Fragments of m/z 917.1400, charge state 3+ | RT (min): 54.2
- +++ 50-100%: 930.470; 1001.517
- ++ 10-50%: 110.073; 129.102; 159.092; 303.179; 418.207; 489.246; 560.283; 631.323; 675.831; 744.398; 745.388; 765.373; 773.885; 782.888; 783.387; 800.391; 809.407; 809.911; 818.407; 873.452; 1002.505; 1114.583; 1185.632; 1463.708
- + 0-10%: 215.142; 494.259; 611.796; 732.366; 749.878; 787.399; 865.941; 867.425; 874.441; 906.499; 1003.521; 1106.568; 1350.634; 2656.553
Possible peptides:
1. TTWHPGLLAEDELTALAGELAAADAGR (0.99)
Chemical formula: C120H189N33O41 | Monoisotopic mass: 2748.3719 Da | Precursor mass error: +9.6 ppm | Matched intensity: 80% | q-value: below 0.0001 | Protein match: Anaerobic ribonucleoside-triphosphate reductase activating protein (C3Y92_00995, A0A4P6HJC1) | Position in protein: 161-187 | Precursor neutral mass: 2748.398 Da
Peak assignments: 110.073 imm. H, 159.092 imm. W, 215.142 int LT, 303.179 y3, 418.207 y4, 489.246 y5, 560.283 y6, 631.323 y7, 675.831 b12++, 732.366 b13++, 744.398 y8, 773.885 b14-H2O++, 782.888 b14++, 783.387 b14++ isotope, 809.407 b15-H2O++, 809.911 b15-H2O++ isotope, 818.407 b15++, 865.941 b16-H2O++, 873.452 y9, 906.499 b8, 930.470 y10, 1001.517 y11, 1106.568 b10, 1114.583 y12, 1185.632 y13, 1350.634 b12, 1463.708 b13

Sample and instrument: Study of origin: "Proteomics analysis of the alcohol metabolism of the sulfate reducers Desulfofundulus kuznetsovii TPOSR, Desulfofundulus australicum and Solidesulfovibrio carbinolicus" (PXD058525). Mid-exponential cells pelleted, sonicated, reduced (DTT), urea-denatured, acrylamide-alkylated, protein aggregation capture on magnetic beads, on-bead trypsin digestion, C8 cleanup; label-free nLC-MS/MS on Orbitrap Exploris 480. Sample details: material: cells; genotype: wild type; treatment: electron donor: methanol; dose: 20 mM; medium: sulfate basal medium with cobalt and vitamin B12; time: mid-exponential phase. The enzyme used for digestion was trypsin. How were the spectra acquired? On Orbitrap Exploris 480, using HCD.